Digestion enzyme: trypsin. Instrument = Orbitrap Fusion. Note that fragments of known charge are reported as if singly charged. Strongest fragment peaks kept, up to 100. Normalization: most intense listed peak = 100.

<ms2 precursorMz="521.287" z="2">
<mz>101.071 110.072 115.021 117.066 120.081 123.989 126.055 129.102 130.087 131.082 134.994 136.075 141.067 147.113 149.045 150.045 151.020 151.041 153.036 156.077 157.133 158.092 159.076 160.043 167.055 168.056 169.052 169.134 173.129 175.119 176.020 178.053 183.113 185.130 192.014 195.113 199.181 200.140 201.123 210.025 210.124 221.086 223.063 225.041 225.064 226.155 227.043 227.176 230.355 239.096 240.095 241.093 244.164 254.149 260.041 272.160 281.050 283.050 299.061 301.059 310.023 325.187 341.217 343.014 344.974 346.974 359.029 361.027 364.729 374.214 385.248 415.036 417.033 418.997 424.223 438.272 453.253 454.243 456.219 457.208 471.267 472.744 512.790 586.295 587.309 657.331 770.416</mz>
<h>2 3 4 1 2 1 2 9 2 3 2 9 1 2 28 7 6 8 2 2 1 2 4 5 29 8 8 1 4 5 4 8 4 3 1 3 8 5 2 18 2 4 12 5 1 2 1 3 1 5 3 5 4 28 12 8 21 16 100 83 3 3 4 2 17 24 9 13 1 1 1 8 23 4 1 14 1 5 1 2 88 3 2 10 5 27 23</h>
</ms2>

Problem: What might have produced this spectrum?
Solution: ASILADPAGAR
Match probability: 0.99

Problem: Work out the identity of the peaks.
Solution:
mz,ion
131.082,a2
141.067,b2-H2O
158.092,y1-NH3
159.076,b2
175.119,y1
244.164,a3
254.149,b3-H2O
272.160,b3
374.214,y4
385.248,b4
438.272,b5-H2O
454.243,y5-NH3
471.267,y5
586.295,y6
657.331,y7
770.416,y8

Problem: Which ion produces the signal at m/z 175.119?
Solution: m/z 175.119 is labelled y1, which refers to the last residue (R), charge 1+.

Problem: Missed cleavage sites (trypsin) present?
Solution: Count: 0.

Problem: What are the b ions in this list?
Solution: b2, b3 and b4.